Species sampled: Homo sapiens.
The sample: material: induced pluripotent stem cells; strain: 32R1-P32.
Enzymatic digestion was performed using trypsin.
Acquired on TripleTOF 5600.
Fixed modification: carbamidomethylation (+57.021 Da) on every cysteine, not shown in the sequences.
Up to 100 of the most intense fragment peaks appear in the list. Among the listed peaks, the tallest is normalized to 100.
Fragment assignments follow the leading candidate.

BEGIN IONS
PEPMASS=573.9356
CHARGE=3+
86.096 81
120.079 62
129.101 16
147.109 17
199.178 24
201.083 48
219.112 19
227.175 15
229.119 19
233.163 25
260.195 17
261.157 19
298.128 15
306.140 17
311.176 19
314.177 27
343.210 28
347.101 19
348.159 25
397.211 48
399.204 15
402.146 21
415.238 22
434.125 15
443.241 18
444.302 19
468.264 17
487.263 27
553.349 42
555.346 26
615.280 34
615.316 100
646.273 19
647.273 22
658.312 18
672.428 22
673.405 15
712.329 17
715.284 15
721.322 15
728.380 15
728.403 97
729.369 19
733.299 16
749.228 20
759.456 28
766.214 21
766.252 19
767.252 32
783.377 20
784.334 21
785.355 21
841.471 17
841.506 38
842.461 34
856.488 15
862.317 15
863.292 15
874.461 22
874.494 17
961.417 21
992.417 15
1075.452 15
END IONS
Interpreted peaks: 397.21 y3 +SYK; 615.32 y5 +FA; 728.40 y6 +L; 841.47 y7 +L; 766.25 b7; 992.42 b9 +IL; 129.10 y1-H2O; 402.15 b4-H2O; 749.23 b7-NH3; 862.32 b8-NH3; 347.10 internal CAD; 86.10 immonium L/I; 120.08 immonium F
Top hit: MNSSCADILLFASYK (highly likely, 90%)
Formula: C75H118N18O24S2 | Calculated mass: 1718.8008 Da | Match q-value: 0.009 | From protein: Pre-mRNA-processing-splicing factor 8 (PRPF8, Q6P2Q9) | Location: 1622-1636 | Organism: Homo sapiens | Order not fixed by the main ion series: M1-D7, F11-A12, S13-K15